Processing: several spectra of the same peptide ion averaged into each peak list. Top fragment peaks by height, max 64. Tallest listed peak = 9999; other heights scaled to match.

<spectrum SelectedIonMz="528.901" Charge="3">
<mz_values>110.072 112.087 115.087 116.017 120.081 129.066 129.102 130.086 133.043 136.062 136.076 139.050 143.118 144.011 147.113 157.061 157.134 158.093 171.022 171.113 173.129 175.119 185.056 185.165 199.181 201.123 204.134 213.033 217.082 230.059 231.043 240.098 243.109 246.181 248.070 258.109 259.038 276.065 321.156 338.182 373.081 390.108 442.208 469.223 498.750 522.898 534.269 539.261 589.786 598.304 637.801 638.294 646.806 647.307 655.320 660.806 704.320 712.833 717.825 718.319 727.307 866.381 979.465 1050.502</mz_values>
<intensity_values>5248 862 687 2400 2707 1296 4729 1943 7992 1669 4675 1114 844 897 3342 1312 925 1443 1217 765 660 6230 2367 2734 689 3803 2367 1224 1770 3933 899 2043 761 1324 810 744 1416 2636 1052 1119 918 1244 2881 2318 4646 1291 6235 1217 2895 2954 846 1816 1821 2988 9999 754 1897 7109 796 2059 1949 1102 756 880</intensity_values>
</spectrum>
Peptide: C(cam)DNQALREEMYR (99%)
Modifications: carbamidomethylation on C1; Molecular formula: C63H101N21O23S2; Calculated monoisotopic mass: 1583.6821 Da; Source protein: Oligopeptidase A (prlC, P27298); Location: 226-237; Taxon: Escherichia coli
Matched peaks: y10^2 (655.320) | a1 (133.043) | y11^2 (712.833) | y8^2 (534.269) | y1 (175.119) | Imm-Y (136.076) | y7^2 (498.750) | y9^2 (598.304) | y9-NH3^2 (589.786) | y6^2 (442.208) | b2 (276.065) | y3 (469.223) | y5 (727.307) | y11-NH3^2 (704.320) | y10-NH3^2 (646.806) | y1-NH3 (158.093) | prec-H2O^3 (522.898) | b3 (390.108) | y2 (338.182) | y6-NH3 (866.381) | y2-NH3 (321.156) | b3-NH3 (373.081) | y8-NH3 (1050.502) | Imm-R-NH3 (112.087) | a2 (248.070) | internal-NQ (243.109) | y7-NH3 (979.465)

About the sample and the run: The biological source of the sample is Escherichia coli. Fragmentation type: HCD.